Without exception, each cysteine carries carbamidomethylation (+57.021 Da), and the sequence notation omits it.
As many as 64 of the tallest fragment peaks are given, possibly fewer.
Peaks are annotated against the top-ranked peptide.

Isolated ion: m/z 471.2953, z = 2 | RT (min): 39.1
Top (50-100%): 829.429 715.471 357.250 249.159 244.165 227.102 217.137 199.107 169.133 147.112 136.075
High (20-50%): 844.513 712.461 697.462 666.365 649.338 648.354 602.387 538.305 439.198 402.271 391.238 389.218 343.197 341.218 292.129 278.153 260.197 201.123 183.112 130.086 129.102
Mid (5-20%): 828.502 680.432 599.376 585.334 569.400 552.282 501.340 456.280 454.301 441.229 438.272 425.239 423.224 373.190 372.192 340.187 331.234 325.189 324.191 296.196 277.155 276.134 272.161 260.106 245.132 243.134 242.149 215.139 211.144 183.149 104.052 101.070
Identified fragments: y1 147.112, y2 244.165, y3 357.250, y5 569.400, y6 697.462, y7 828.502, b2 245.132, b3 373.190, y1-H2O 129.102, y1-NH3 130.086, y6-NH3 680.432, a2 217.137, int QIV 341.218, int QIVL 454.301, Imm-Q 101.070, Imm-M 104.052
Proposed sequence: IMQIVLPK, probability 0.99
Formula: C44H80N10O10S
Calculated monoisotopic mass: 940.5780 Da
Share of listed intensity explained: 27%
Bond coverage: 6 of 7
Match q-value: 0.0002

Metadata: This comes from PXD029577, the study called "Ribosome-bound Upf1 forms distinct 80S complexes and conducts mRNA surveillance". The sample was sourced from Saccharomyces cerevisiae. Conditions of this sample: method: Orbitrap Fusion Lumos, C-terminal FLAG tag dataset. The proteins were cleaved with trypsin.